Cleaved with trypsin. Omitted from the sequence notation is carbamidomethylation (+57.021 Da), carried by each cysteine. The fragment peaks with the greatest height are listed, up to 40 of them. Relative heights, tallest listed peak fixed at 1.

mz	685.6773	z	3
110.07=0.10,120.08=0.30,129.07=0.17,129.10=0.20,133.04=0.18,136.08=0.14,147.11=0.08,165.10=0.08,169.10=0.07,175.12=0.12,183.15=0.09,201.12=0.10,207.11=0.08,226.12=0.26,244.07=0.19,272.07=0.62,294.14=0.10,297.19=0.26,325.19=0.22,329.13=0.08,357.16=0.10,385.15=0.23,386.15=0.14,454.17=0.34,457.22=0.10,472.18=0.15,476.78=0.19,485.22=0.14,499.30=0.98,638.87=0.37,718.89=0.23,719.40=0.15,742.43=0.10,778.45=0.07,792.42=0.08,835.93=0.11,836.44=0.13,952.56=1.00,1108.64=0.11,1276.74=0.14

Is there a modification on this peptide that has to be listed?
Yes, the peptide has cyclisation to pyroglutamate on the N-terminus.

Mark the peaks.
immonium F at 120.08; AG internal at 129.07; immonium C(cam) at 133.04; PA internal at 169.10; y1 at 175.12; LS internal at 201.12; PAG internal at 226.12; a2 at 244.07; b2 at 272.07; PNI internal at 325.19; CPA internal at 329.13; a3 at 357.16; b3 at 385.15; CPAG internal at 386.15; b4-H2O at 454.17; b4 at 472.18; y8++ at 476.78; y4 at 499.30; y12++ at 638.87; y13++ at 718.89; y6 at 742.43; y14++ at 792.42; y15++ at 835.93; y15++ iso1 at 836.44; y8 at 952.56; y10 at 1108.64; y12 at 1276.74

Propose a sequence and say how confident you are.
[-17.0265]-QCLSFCPAGVPIKDPNIR
Reliability: near certain

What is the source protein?
Lymphocyte antigen 6C2 (Ly6c2, P0CW03), residues 73 to 90.

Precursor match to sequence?
The deviation from the calculated m/z of 685.6765 is +1.1 ppm.